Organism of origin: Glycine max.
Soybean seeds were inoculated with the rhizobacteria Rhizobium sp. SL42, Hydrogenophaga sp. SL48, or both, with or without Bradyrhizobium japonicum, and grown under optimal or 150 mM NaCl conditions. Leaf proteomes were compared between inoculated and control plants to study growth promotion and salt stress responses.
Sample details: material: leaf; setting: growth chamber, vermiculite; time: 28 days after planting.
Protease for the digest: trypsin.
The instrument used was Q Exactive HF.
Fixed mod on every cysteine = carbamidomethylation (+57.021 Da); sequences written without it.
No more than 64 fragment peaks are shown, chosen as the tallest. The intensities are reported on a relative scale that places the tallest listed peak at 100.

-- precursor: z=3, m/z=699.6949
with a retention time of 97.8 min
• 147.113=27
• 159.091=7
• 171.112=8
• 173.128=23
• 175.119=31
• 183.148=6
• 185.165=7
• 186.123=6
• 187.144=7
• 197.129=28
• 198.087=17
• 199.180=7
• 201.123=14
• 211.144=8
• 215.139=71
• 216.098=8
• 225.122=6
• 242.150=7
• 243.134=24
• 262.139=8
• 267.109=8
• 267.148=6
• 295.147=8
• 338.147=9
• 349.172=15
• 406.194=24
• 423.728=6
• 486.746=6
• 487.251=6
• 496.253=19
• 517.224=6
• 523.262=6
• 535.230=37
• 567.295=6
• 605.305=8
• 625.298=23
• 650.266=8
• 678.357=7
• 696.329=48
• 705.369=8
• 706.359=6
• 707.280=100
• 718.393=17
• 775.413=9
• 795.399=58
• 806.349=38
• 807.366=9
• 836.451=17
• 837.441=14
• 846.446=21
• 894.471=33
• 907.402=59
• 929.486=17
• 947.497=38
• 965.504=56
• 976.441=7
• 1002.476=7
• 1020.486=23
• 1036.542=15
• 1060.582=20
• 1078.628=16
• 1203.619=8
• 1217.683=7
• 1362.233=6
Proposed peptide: EHAPVALGASGAAAVVAESYAR
Chance of being right: 99%
Mass error: -1.0 ppm; Explained intensity: 38%; Order not fixed by the main ion series: E1-H2, P4-A6, S10-A12, S19-A21
Fragment matches:
175.12 y1
496.25 y4
625.30 y5
696.33 y6
795.40 y7
894.47 y8
965.50 y9
1036.54 y10
267.11 b2
338.15 b3
605.31 b6
718.39 b7
775.41 b8
846.45 b9
423.73 b9^2
1203.62 b14
947.50 y9-18
486.75 b11-18^2
198.09 int(GAS-18)
216.10 int(GAS)
242.15 int(ALG)
487.25 b11-18^2+i
Likely interfering peptide: ELLGAGHSVTILTVGDEGSDK [z=3] - y1 147.11, b2 243.13, y2 262.14, y3 349.17, y4 406.19, y6 650.27, b7 678.36, y8 806.35, y9 907.40, y10 1020.49